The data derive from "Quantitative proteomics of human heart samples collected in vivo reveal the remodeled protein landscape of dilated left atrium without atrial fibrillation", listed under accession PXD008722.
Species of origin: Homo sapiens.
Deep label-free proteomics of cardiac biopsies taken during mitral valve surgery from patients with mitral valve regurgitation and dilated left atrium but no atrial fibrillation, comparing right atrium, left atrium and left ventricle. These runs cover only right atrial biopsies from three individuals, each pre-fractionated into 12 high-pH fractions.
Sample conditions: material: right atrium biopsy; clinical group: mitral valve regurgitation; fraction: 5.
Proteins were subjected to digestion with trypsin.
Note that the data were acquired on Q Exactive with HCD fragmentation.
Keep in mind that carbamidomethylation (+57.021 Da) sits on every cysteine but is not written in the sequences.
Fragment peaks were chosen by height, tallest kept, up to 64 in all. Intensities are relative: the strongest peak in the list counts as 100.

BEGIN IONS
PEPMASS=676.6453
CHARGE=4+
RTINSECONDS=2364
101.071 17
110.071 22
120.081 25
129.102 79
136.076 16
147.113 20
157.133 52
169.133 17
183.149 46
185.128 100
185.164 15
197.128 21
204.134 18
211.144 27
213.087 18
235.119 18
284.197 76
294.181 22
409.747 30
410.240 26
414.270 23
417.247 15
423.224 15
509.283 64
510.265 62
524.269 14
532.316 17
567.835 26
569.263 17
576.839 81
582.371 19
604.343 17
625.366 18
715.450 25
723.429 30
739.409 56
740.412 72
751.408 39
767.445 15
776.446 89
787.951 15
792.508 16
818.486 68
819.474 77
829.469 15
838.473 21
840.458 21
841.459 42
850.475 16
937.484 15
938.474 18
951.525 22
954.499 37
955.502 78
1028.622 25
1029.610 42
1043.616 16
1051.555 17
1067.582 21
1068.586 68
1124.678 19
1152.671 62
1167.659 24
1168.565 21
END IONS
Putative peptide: SKRPIPISTTAPPVQ[Deamidated]TPLPVIPHQK
Confidence: 85%
Also possible: none
PTMs: deamidation on Q15 | Precursor mass error: +1.4 ppm | Cleavages seen: 10 of 24 | Observed mass: 2702.552 Da
Peak labels: y1 (147.113), y4 (509.283), y7 (818.486), y7++ (409.747), y9 (1028.622), y14++ (776.446), b5 (582.371), b7 (792.508), b11 (1152.671), b11++ (576.839), b12++ (625.366), b12+++ (417.247), b14++ (723.429), b15++ (787.951), b16++ (838.473), y1-H2O (129.102), y14-H2O++ (767.445), b10-H2O++ (532.316), b11-H2O++ (567.835), b16-H2O++ (829.469), a11 (1124.678), int PPV (294.181), int PPVQ[Deamidated] (423.224), int PPVQ[Deamidated]T (524.269), imm Q (101.071), imm H (110.071)